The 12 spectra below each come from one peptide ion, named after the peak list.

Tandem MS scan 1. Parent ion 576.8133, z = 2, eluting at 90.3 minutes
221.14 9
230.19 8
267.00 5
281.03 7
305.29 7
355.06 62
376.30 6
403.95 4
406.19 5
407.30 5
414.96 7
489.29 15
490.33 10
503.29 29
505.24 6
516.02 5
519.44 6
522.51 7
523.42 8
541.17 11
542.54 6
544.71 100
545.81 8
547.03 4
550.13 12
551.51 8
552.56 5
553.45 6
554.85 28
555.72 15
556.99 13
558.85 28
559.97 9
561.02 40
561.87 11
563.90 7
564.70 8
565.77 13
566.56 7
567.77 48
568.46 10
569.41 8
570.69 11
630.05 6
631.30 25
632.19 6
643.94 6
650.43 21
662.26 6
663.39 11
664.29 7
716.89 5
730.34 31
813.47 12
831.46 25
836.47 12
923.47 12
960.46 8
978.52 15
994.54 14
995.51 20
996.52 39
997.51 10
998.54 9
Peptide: (tmt)-SGEQVTFR
Estimated confidence: 99%
PTMs: a TMT 6/10/11-plex tag on the N-terminus
Theoretical neutral mass: 1151.6138 Da
Mass error: -1.5 ppm
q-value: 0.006
Order taken from the database: G2-E3
Fragment ions:
221.14 9 ?
230.19 8 ?
267.00 5 ?
281.03 7 ?
305.29 7 ?
355.06 62 ?
376.30 6 ?
403.95 4 ?
406.19 5 y3-NH3
407.30 5 ?
414.96 7 ?
489.29 15 ?
490.33 10 ?
503.29 29 b3
505.24 6 y4-NH3
516.02 5 ?
519.44 6 ?
522.51 7 ?
523.42 8 ?
541.17 11 ?
542.54 6 ?
544.71 100 ?
545.81 8 ?
547.03 4 ?
550.13 12 ?
551.51 8 ?
552.56 5 ?
553.45 6 ?
554.85 28 ?
555.72 15 ?
556.99 13 ?
558.85 28 ?
559.97 9 ?
561.02 40 ?
561.87 11 ?
563.90 7 ?
564.70 8 ?
565.77 13 ?
566.56 7 ?
567.77 48 precursor-H2O²⁺
568.46 10 ?
569.41 8 ?
570.69 11 ?
630.05 6 ?
631.30 25 b4
632.19 6 b4+i
643.94 6 ?
650.43 21 y5
662.26 6 ?
663.39 11 ?
664.29 7 ?
716.89 5 ?
730.34 31 b5
813.47 12 b6-H2O
831.46 25 b6
836.47 12 y7
923.47 12 ?
960.46 8 b7-H2O
978.52 15 b7
994.54 14 ?
995.51 20 ?
996.52 39 ?
997.51 10 ?
998.54 9 ?

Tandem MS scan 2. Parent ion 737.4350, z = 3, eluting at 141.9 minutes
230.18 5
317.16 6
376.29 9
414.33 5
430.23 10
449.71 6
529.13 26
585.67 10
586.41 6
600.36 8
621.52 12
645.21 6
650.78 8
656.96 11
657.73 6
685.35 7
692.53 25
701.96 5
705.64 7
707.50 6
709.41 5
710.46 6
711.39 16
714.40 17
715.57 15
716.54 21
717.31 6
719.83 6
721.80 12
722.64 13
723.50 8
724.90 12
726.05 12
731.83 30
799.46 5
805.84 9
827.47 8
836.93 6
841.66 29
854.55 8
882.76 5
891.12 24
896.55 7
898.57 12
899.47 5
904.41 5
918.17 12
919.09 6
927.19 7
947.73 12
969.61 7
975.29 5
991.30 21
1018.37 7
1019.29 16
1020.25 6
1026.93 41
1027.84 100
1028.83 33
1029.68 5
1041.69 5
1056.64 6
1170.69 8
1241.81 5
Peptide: (tmt)-SLVANLAAANC(cam)YK(tmt)K(tmt)
Estimated confidence: 99%
PTMs: a TMT 6/10/11-plex tag on the N-terminus, carbamidomethylation on C11, a TMT 6/10/11-plex tag on K13 and a TMT 6/10/11-plex tag on K14
Theoretical neutral mass: 2209.2861 Da
Mass error: -1.3 ppm
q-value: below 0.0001
Order taken from the database: Y12-K13
Fragment ions:
230.18 5 ?
317.16 6 b1
376.29 9 y1
414.33 5 ?
430.23 10 b2
449.71 6 b7²⁺
529.13 26 b3 or y4²⁺
585.67 10 ?
586.41 6 ?
600.36 8 b4
621.52 12 y6²⁺
645.21 6 ?
650.78 8 ?
656.96 11 y7²⁺
657.73 6 ?
685.35 7 ?
692.53 25 y8²⁺
701.96 5 ?
705.64 7 ?
707.50 6 ?
709.41 5 ?
710.46 6 ?
711.39 16 ?
714.40 17 b5
715.57 15 ?
716.54 21 y2-NH3
717.31 6 ?
719.83 6 ?
721.80 12 ?
722.64 13 ?
723.50 8 ?
724.90 12 ?
726.05 12 ?
731.83 30 precursor-H2O³⁺
799.46 5 ?
805.84 9 y10²⁺
827.47 8 b6
836.93 6 ?
841.66 29 y11²⁺
854.55 8 ?
882.76 5 ?
891.12 24 y12²⁺
896.55 7 y3
898.57 12 b7
899.47 5 b7+i
904.41 5 ?
918.17 12 b13²⁺
919.09 6 ?
927.19 7 ?
947.73 12 y13²⁺
969.61 7 b8
975.29 5 ?
991.30 21 ?
1018.37 7 ?
1019.29 16 ?
1020.25 6 ?
1026.93 41 ?
1027.84 100 ?
1028.83 33 ?
1029.68 5 ?
1041.69 5 ?
1056.64 6 y4
1170.69 8 y5
1241.81 5 y6

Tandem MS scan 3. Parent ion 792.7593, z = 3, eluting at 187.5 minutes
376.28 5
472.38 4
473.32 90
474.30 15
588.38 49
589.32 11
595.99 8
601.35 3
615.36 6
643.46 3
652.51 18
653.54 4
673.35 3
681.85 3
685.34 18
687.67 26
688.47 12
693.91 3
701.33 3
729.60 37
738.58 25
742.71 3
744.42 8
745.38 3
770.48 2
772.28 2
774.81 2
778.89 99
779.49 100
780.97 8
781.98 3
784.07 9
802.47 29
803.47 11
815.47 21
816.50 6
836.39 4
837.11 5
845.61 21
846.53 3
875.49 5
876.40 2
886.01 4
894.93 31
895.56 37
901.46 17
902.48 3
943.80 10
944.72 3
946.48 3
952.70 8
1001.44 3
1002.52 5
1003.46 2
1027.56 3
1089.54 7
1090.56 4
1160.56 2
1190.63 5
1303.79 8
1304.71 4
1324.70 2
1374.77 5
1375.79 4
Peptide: (tmt)-NTGIEAPDYLATVDVDPK(tmt)
Estimated confidence: 99%
PTMs: a TMT 6/10/11-plex tag on the N-terminus and a TMT 6/10/11-plex tag on K18
Theoretical neutral mass: 2375.2626 Da
Mass error: -2.7 ppm
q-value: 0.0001
Order taken from the database: N1-I4, P7-D8
Fragment ions:
376.28 5 y1
472.38 4 ?
473.32 90 y2
474.30 15 ?
588.38 49 y3
589.32 11 y3+i
595.99 8 b9²⁺
601.35 3 ?
615.36 6 b4
643.46 3 ?
652.51 18 b10²⁺
653.54 4 ?
673.35 3 ?
681.85 3 ?
685.34 18 ?
687.67 26 b11²⁺ or y4
688.47 12 ?
693.91 3 ?
701.33 3 ?
729.60 37 b12-H2O²⁺
738.58 25 b12²⁺
742.71 3 ?
744.42 8 b5
745.38 3 b5+i
770.48 2 ?
772.28 2 ?
774.81 2 ?
778.89 99 b13-H2O²⁺
779.49 100 ?
780.97 8 ?
781.98 3 ?
784.07 9 ?
802.47 29 y5
803.47 11 y5+i
815.47 21 b6
816.50 6 b6+i
836.39 4 ?
837.11 5 ?
845.61 21 b14²⁺
846.53 3 ?
875.49 5 ?
876.40 2 ?
886.01 4 b15-H2O²⁺
894.93 31 b15²⁺
895.56 37 ?
901.46 17 y6
902.48 3 y6+i
943.80 10 ?
944.72 3 ?
946.48 3 ?
952.70 8 b16²⁺
1001.44 3 ?
1002.52 5 y7
1003.46 2 y7+i
1027.56 3 b8
1089.54 7 ?
1090.56 4 ?
1160.56 2 ?
1190.63 5 b9
1303.79 8 b10
1304.71 4 b10+i
1324.70 2 ?
1374.77 5 b11
1375.79 4 b11+i

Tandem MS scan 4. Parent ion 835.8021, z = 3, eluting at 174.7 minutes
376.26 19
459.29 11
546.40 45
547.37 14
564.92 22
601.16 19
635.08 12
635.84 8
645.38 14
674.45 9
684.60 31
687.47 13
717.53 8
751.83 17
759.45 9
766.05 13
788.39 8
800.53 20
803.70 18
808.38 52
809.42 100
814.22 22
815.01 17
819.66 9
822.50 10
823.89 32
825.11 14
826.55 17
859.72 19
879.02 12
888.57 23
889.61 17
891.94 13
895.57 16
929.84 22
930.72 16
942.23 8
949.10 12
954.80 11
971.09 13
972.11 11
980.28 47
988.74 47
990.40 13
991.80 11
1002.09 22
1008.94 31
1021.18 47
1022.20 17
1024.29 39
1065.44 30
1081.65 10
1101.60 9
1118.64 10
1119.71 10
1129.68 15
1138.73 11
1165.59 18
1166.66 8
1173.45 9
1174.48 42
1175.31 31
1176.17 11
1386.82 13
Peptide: (tmt)-NDSLEK(tmt)VEEDTLQGLK(tmt)
Estimated confidence: 99%
PTMs: a TMT 6/10/11-plex tag on the N-terminus, a TMT 6/10/11-plex tag on K6 and a TMT 6/10/11-plex tag on K16
Theoretical neutral mass: 2504.3942 Da
Mass error: -3.9 ppm
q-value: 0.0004
Order taken from the database: S3-E5, K6-E8, T11-L12
Fragment ions:
376.26 19 y1
459.29 11 b2
546.40 45 y3
547.37 14 y3+i
564.92 22 ?
601.16 19 ?
635.08 12 ?
635.84 8 ?
645.38 14 ?
674.45 9 y4
684.60 31 ?
687.47 13 b8²⁺
717.53 8 ?
751.83 17 b9²⁺
759.45 9 ?
766.05 13 ?
788.39 8 b5
800.53 20 b10-H2O²⁺
803.70 18 ?
808.38 52 ?
809.42 100 b10²⁺
814.22 22 ?
815.01 17 ?
819.66 9 ?
822.50 10 ?
823.89 32 ?
825.11 14 ?
826.55 17 ?
859.72 19 y11²⁺
879.02 12 ?
888.57 23 y6
889.61 17 ?
891.94 13 ?
895.57 16 ?
929.84 22 ?
930.72 16 ?
942.23 8 ?
949.10 12 ?
954.80 11 ?
971.09 13 ?
972.11 11 ?
980.28 47 b13²⁺ or y13²⁺
988.74 47 ?
990.40 13 ?
991.80 11 ?
1002.09 22 ?
1008.94 31 b14²⁺
1021.18 47 ?
1022.20 17 ?
1024.29 39 y14²⁺
1065.44 30 b15²⁺
1081.65 10 y15²⁺
1101.60 9 ?
1118.64 10 ?
1119.71 10 ?
1129.68 15 ?
1138.73 11 ?
1165.59 18 ?
1166.66 8 ?
1173.45 9 ?
1174.48 42 ?
1175.31 31 ?
1176.17 11 ?
1386.82 13 ?

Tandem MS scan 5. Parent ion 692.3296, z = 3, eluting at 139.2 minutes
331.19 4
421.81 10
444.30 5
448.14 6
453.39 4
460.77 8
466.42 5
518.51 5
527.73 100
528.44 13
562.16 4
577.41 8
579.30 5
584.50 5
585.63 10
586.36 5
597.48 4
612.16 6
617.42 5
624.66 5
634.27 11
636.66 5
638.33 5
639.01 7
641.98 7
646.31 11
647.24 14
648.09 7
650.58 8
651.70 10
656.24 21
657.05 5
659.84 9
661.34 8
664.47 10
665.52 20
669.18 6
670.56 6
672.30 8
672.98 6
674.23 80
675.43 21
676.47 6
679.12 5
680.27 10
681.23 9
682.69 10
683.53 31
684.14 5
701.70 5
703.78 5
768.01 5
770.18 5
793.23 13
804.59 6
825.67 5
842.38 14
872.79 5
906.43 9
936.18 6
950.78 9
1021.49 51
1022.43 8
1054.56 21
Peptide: (tmt)-AM(ox)ESELDPDPEGDLGVR
Estimated confidence: 99%
PTMs: a TMT 6/10/11-plex tag on the N-terminus and oxidation on M2
Theoretical neutral mass: 2073.9728 Da
Mass error: -2.8 ppm
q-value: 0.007
Order taken from the database: A1-M2, P8-D9, P10-D13, G15-V16
Fragment ions:
331.19 4 y3
421.81 10 y8²⁺
444.30 5 y4
448.14 6 b2
453.39 4 ?
460.77 8 ?
466.42 5 ?
518.51 5 ?
527.73 100 y10²⁺
528.44 13 ?
562.16 4 ?
577.41 8 b3
579.30 5 ?
584.50 5 ?
585.63 10 y11²⁺
586.36 5 ?
597.48 4 ?
612.16 6 ?
617.42 5 b9²⁺
624.66 5 ?
634.27 11 ?
636.66 5 ?
638.33 5 ?
639.01 7 ?
641.98 7 y12²⁺
646.31 11 b4-H2O
647.24 14 ?
648.09 7 ?
650.58 8 ?
651.70 10 ?
656.24 21 ?
657.05 5 ?
659.84 9 ?
661.34 8 ?
664.47 10 b4
665.52 20 ?
669.18 6 ?
670.56 6 ?
672.30 8 ?
672.98 6 ?
674.23 80 ?
675.43 21 ?
676.47 6 ?
679.12 5 ?
680.27 10 ?
681.23 9 ?
682.69 10 ?
683.53 31 ?
684.14 5 ?
701.70 5 ?
703.78 5 ?
768.01 5 ?
770.18 5 ?
793.23 13 b5
804.59 6 ?
825.67 5 ?
842.38 14 y8
872.79 5 ?
906.43 9 b6
936.18 6 ?
950.78 9 b16²⁺
1021.49 51 b7
1022.43 8 b7+i
1054.56 21 y10

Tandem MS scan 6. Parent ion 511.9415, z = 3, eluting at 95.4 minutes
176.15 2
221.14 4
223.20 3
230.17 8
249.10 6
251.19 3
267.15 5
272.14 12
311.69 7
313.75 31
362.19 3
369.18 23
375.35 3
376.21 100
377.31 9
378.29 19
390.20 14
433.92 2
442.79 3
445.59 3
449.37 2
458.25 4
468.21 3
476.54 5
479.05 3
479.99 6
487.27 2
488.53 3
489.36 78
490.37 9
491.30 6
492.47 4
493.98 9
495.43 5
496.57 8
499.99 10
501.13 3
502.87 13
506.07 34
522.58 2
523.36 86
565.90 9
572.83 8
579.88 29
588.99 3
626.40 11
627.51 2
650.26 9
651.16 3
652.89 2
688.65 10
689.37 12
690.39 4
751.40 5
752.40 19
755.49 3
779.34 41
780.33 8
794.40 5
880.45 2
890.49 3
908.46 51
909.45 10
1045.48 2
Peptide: (tmt)-C(cam)PYEEHIK(tmt)
Estimated confidence: 99%
PTMs: a TMT 6/10/11-plex tag on the N-terminus, carbamidomethylation on C1 and a TMT 6/10/11-plex tag on K8
Theoretical neutral mass: 1532.8063 Da
Mass error: -2.4 ppm
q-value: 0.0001
Order taken from the database: none
Fragment ions:
176.15 2 ?
221.14 4 ?
223.20 3 ?
230.17 8 ?
249.10 6 ?
251.19 3 ?
267.15 5 ?
272.14 12 ?
311.69 7 ?
313.75 31 y3²⁺
362.19 3 a1
369.18 23 y4-H2O²⁺
375.35 3 ?
376.21 100 y1
377.31 9 y1+i
378.29 19 y4²⁺
390.20 14 b1
433.92 2 ?
442.79 3 y5²⁺
445.59 3 ?
449.37 2 ?
458.25 4 ?
468.21 3 ?
476.54 5 ?
479.05 3 ?
479.99 6 ?
487.27 2 b2
488.53 3 ?
489.36 78 y2
490.37 9 y2+i
491.30 6 ?
492.47 4 ?
493.98 9 ?
495.43 5 ?
496.57 8 ?
499.99 10 ?
501.13 3 ?
502.87 13 ?
506.07 34 precursor-H2O³⁺
522.58 2 ?
523.36 86 b6²⁺
565.90 9 ?
572.83 8 y7²⁺
579.88 29 b7²⁺
588.99 3 ?
626.40 11 y3
627.51 2 y3+i
650.26 9 b3
651.16 3 b3+i
652.89 2 ?
688.65 10 ?
689.37 12 ?
690.39 4 ?
751.40 5 ?
752.40 19 ?
755.49 3 y4
779.34 41 b4
780.33 8 b4+i
794.40 5 ?
880.45 2 ?
890.49 3 ?
908.46 51 b5
909.45 10 b5+i
1045.48 2 b6

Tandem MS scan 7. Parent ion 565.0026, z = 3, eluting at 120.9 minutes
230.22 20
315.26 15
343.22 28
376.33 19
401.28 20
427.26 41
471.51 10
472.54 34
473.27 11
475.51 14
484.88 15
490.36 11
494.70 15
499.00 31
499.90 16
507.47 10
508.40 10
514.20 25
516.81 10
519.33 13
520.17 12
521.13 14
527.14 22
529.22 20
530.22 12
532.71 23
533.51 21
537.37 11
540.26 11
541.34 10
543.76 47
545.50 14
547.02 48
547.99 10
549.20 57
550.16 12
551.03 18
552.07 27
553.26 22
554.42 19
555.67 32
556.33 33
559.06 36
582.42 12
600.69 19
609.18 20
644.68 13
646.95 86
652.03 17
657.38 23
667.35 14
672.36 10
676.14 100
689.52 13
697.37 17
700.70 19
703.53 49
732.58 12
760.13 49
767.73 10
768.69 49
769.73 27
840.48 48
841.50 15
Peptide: (tmt)-IPQERPAAAELLR
Estimated confidence: 99%
PTMs: a TMT 6/10/11-plex tag on the N-terminus
Theoretical neutral mass: 1691.9885 Da
Mass error: -1.5 ppm
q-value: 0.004
Order taken from the database: P2-E4, P6-A7
Fragment ions:
230.22 20 ?
315.26 15 a1
343.22 28 b1
376.33 19 ?
401.28 20 y3
427.26 41 b5²⁺
471.51 10 ?
472.54 34 ?
473.27 11 ?
475.51 14 ?
484.88 15 ?
490.36 11 ?
494.70 15 ?
499.00 31 y9²⁺
499.90 16 ?
507.47 10 ?
508.40 10 ?
514.20 25 ?
516.81 10 ?
519.33 13 ?
520.17 12 ?
521.13 14 ?
527.14 22 ?
529.22 20 ?
530.22 12 ?
532.71 23 ?
533.51 21 ?
537.37 11 ?
540.26 11 ?
541.34 10 ?
543.76 47 ?
545.50 14 ?
547.02 48 b8²⁺
547.99 10 ?
549.20 57 ?
550.16 12 ?
551.03 18 ?
552.07 27 ?
553.26 22 ?
554.42 19 ?
555.67 32 ?
556.33 33 ?
559.06 36 precursor-H2O³⁺
582.42 12 b9²⁺
600.69 19 ?
609.18 20 ?
644.68 13 ?
646.95 86 b10²⁺
652.03 17 ?
657.38 23 ?
667.35 14 ?
672.36 10 y6
676.14 100 y12²⁺
689.52 13 ?
697.37 17 b4
700.70 19 ?
703.53 49 b11²⁺
732.58 12 ?
760.13 49 b12²⁺
767.73 10 ?
768.69 49 ?
769.73 27 ?
840.48 48 y8
841.50 15 y8+i

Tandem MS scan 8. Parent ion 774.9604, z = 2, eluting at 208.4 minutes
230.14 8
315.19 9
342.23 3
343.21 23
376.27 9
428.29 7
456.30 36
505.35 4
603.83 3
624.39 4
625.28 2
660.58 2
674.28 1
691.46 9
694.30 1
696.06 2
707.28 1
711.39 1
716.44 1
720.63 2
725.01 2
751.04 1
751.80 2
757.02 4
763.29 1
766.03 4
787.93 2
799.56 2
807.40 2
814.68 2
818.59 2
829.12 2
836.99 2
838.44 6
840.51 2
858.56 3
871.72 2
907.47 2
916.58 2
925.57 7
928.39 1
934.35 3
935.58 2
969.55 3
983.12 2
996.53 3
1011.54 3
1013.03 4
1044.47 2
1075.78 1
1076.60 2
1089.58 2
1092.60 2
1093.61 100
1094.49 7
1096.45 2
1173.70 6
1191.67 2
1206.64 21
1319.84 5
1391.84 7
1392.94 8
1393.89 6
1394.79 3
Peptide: (tmt)-LLPASFWEK(tmt)
Estimated confidence: 99%
PTMs: a TMT 6/10/11-plex tag on the N-terminus and a TMT 6/10/11-plex tag on K9
Theoretical neutral mass: 1547.9117 Da
Mass error: -3.5 ppm
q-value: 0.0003
Order taken from the database: none
Fragment ions:
230.14 8 ?
315.19 9 a1
342.23 3 ?
343.21 23 b1
376.27 9 y1
428.29 7 a2
456.30 36 b2
505.35 4 y2
603.83 3 y8²⁺
624.39 4 b4
625.28 2 b4+i
660.58 2 ?
674.28 1 ?
691.46 9 y3
694.30 1 ?
696.06 2 ?
707.28 1 ?
711.39 1 ?
716.44 1 ?
720.63 2 ?
725.01 2 ?
751.04 1 ?
751.80 2 ?
757.02 4 ?
763.29 1 ?
766.03 4 precursor-H2O²⁺
787.93 2 ?
799.56 2 ?
807.40 2 ?
814.68 2 ?
818.59 2 ?
829.12 2 ?
836.99 2 ?
838.44 6 y4
840.51 2 ?
858.56 3 b6
871.72 2 ?
907.47 2 ?
916.58 2 ?
925.57 7 y5
928.39 1 ?
934.35 3 ?
935.58 2 ?
969.55 3 ?
983.12 2 ?
996.53 3 y6
1011.54 3 ?
1013.03 4 ?
1044.47 2 ?
1075.78 1 ?
1076.60 2 ?
1089.58 2 ?
1092.60 2 ?
1093.61 100 y7
1094.49 7 y7+i
1096.45 2 ?
1173.70 6 b8
1191.67 2 ?
1206.64 21 y8
1319.84 5 ?
1391.84 7 ?
1392.94 8 ?
1393.89 6 ?
1394.79 3 ?

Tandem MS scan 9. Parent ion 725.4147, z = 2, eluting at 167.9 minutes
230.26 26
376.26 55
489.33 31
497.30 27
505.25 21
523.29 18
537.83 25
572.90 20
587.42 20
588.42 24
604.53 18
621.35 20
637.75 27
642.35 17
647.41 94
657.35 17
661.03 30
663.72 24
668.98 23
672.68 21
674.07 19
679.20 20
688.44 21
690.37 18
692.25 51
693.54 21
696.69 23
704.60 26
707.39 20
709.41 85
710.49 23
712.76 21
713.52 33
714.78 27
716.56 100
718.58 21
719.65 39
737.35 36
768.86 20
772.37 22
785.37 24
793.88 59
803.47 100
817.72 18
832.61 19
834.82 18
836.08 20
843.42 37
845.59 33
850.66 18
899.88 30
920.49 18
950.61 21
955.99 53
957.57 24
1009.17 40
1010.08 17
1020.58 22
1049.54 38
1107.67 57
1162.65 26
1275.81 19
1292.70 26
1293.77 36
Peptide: (tmt)-LSSGNDFVLLR
Estimated confidence: 99%
PTMs: a TMT 6/10/11-plex tag on the N-terminus
Theoretical neutral mass: 1448.8190 Da
Mass error: -2.9 ppm
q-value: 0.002
Order taken from the database: S3-N5
Fragment ions:
230.26 26 ?
376.26 55 ?
489.33 31 a3
497.30 27 ?
505.25 21 ?
523.29 18 ?
537.83 25 ?
572.90 20 ?
587.42 20 ?
588.42 24 ?
604.53 18 ?
621.35 20 ?
637.75 27 ?
642.35 17 ?
647.41 94 y5
657.35 17 ?
661.03 30 ?
663.72 24 ?
668.98 23 ?
672.68 21 ?
674.07 19 ?
679.20 20 ?
688.44 21 b5
690.37 18 ?
692.25 51 ?
693.54 21 ?
696.69 23 ?
704.60 26 ?
707.39 20 ?
709.41 85 ?
710.49 23 ?
712.76 21 ?
713.52 33 ?
714.78 27 ?
716.56 100 precursor-H2O²⁺
718.58 21 ?
719.65 39 ?
737.35 36 ?
768.86 20 ?
772.37 22 ?
785.37 24 b6-H2O
793.88 59 ?
803.47 100 b6
817.72 18 ?
832.61 19 ?
834.82 18 ?
836.08 20 ?
843.42 37 ?
845.59 33 ?
850.66 18 ?
899.88 30 ?
920.49 18 ?
950.61 21 b7
955.99 53 ?
957.57 24 ?
1009.17 40 ?
1010.08 17 ?
1020.58 22 y9
1049.54 38 b8
1107.67 57 y10
1162.65 26 b9
1275.81 19 b10
1292.70 26 ?
1293.77 36 ?

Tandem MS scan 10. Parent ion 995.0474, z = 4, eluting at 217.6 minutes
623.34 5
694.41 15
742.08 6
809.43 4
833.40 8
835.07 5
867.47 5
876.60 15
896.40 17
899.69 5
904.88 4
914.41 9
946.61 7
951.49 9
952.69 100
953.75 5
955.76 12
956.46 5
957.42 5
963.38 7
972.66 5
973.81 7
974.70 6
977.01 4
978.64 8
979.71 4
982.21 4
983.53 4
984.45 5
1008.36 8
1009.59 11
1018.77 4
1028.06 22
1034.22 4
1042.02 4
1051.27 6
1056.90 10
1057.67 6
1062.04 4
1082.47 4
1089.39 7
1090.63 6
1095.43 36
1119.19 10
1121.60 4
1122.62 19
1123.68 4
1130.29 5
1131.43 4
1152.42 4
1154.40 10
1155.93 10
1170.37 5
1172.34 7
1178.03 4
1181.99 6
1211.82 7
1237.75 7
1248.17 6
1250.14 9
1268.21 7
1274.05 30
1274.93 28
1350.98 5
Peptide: (tmt)-DTAPVLEGLK(tmt)GEEITK(tmt)EEIDILSDAC(cam)SK(tmt)
Estimated confidence: 99%
PTMs: a TMT 6/10/11-plex tag on the N-terminus, a TMT 6/10/11-plex tag on K10, a TMT 6/10/11-plex tag on K16, carbamidomethylation on C26 and a TMT 6/10/11-plex tag on K28
Theoretical neutral mass: 3976.1738 Da
Mass error: -3.3 ppm
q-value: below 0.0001
Order taken from the database: D1-A3, P4-E7, G8-K10, G11-I14, T15-E17, C26-K28
Fragment ions:
623.34 5 y3
694.41 15 y4
742.08 6 ?
809.43 4 y5
833.40 8 ?
835.07 5 ?
867.47 5 ?
876.60 15 b18³⁺
896.40 17 y6
899.69 5 ?
904.88 4 ?
914.41 9 b19³⁺
946.61 7 ?
951.49 9 ?
952.69 100 b20³⁺
953.75 5 ?
955.76 12 ?
956.46 5 ?
957.42 5 ?
963.38 7 ?
972.66 5 ?
973.81 7 ?
974.70 6 ?
977.01 4 ?
978.64 8 ?
979.71 4 ?
982.21 4 ?
983.53 4 ?
984.45 5 ?
1008.36 8 y21³⁺
1009.59 11 y7
1018.77 4 ?
1028.06 22 b22³⁺
1034.22 4 y14²⁺
1042.02 4 ?
1051.27 6 ?
1056.90 10 ?
1057.67 6 ?
1062.04 4 ?
1082.47 4 ?
1089.39 7 ?
1090.63 6 ?
1095.43 36 b24³⁺
1119.19 10 b25³⁺
1121.60 4 ?
1122.62 19 y8
1123.68 4 y8+i
1130.29 5 ?
1131.43 4 ?
1152.42 4 ?
1154.40 10 y25³⁺
1155.93 10 ?
1170.37 5 ?
1172.34 7 ?
1178.03 4 ?
1181.99 6 ?
1211.82 7 ?
1237.75 7 y9
1248.17 6 y18²⁺
1250.14 9 b17²⁺
1268.21 7 ?
1274.05 30 ?
1274.93 28 ?
1350.98 5 ?

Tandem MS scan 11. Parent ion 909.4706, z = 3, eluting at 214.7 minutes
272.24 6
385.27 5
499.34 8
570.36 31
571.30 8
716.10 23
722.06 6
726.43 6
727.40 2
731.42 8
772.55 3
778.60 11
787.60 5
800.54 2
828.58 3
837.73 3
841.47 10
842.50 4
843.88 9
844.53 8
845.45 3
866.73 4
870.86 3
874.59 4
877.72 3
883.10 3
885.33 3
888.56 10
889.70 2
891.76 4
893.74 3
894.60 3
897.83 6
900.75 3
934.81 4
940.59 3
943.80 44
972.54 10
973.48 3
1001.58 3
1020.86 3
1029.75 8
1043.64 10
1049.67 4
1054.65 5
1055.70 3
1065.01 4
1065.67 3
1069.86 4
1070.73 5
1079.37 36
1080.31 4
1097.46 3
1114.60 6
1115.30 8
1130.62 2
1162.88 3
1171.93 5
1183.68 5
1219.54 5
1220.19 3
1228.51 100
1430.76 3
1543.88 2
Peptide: (tmt)-C(cam)LEVLQASDNALENVDGVANLPR
Estimated confidence: 99%
PTMs: a TMT 6/10/11-plex tag on the N-terminus and carbamidomethylation on C1
Theoretical neutral mass: 2725.3908 Da
Mass error: -0.3 ppm
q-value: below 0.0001
Order taken from the database: C1-V4, D9-A11, P22-R23
Fragment ions:
272.24 6 y2
385.27 5 y3
499.34 8 y4
570.36 31 y5
571.30 8 y5+i
716.10 23 b11²⁺
722.06 6 ?
726.43 6 y7
727.40 2 y7+i
731.42 8 b4
772.55 3 b12²⁺
778.60 11 ?
787.60 5 ?
800.54 2 ?
828.58 3 ?
837.73 3 ?
841.47 10 y8
842.50 4 ?
843.88 9 ?
844.53 8 b5
845.45 3 b5+i
866.73 4 ?
870.86 3 ?
874.59 4 ?
877.72 3 ?
883.10 3 ?
885.33 3 ?
888.56 10 ?
889.70 2 ?
891.76 4 ?
893.74 3 ?
894.60 3 ?
897.83 6 ?
900.75 3 ?
934.81 4 ?
940.59 3 y9
943.80 44 b15²⁺
972.54 10 b6
973.48 3 b6+i
1001.58 3 ?
1020.86 3 ?
1029.75 8 b17²⁺
1043.64 10 b7
1049.67 4 ?
1054.65 5 y10
1055.70 3 y10+i
1065.01 4 ?
1065.67 3 ?
1069.86 4 ?
1070.73 5 ?
1079.37 36 b18²⁺
1080.31 4 ?
1097.46 3 ?
1114.60 6 b19²⁺
1115.30 8 ?
1130.62 2 b8
1162.88 3 ?
1171.93 5 ?
1183.68 5 y11
1219.54 5 ?
1220.19 3 ?
1228.51 100 b21²⁺
1430.76 3 b11
1543.88 2 b12

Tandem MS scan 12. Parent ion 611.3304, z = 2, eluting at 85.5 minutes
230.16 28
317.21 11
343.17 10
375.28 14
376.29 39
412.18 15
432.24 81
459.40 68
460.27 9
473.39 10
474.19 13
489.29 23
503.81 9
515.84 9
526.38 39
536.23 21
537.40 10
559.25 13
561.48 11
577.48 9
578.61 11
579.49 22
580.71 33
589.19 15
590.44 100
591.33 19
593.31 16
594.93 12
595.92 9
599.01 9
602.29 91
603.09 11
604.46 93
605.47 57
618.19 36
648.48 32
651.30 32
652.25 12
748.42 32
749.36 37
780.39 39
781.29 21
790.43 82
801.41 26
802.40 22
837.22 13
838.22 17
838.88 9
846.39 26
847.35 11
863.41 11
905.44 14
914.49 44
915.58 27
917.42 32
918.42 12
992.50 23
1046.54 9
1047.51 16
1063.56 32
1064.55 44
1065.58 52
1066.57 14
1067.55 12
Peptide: (tmt)-SDGEPMK(tmt)
Estimated confidence: 90%
PTMs: a TMT 6/10/11-plex tag on the N-terminus and a TMT 6/10/11-plex tag on K7
Theoretical neutral mass: 1220.6477 Da
Mass error: -1.2 ppm
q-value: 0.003
Order taken from the database: P5-M6
Fragment ions:
230.16 28 ?
317.21 11 b1
343.17 10 ?
375.28 14 ?
376.29 39 y1
412.18 15 ?
432.24 81 b2
459.40 68 ?
460.27 9 ?
473.39 10 ?
474.19 13 ?
489.29 23 b3
503.81 9 ?
515.84 9 ?
526.38 39 ?
536.23 21 ?
537.40 10 ?
559.25 13 ?
561.48 11 ?
577.48 9 ?
578.61 11 ?
579.49 22 ?
580.71 33 ?
589.19 15 ?
590.44 100 ?
591.33 19 ?
593.31 16 ?
594.93 12 ?
595.92 9 ?
599.01 9 ?
602.29 91 precursor-H2O²⁺
603.09 11 ?
604.46 93 y3
605.47 57 ?
618.19 36 b4
648.48 32 ?
651.30 32 ?
652.25 12 ?
748.42 32 ?
749.36 37 ?
780.39 39 ?
781.29 21 ?
790.43 82 y5
801.41 26 ?
802.40 22 ?
837.22 13 ?
838.22 17 ?
838.88 9 ?
846.39 26 b6
847.35 11 b6+i
863.41 11 ?
905.44 14 y6
914.49 44 ?
915.58 27 ?
917.42 32 ?
918.42 12 ?
992.50 23 ?
1046.54 9 ?
1047.51 16 ?
1063.56 32 ?
1064.55 44 ?
1065.58 52 ?
1066.57 14 ?
1067.55 12 ?

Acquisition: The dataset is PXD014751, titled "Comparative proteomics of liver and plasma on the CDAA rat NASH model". The origin of the sample is Rattus norvegicus. Recorded for this sample: strain: Han Wistar (RjHan:WI); time: 12 weeks on diet; diet: CDAA and CSAA animals mixed in one TMT plex. Protein digestion was performed with trypsin. Precursors were fragmented using CID; instrument: Orbitrap Fusion Lumos. Fragments were measured at unit resolution, so match them within 0.5 m/z.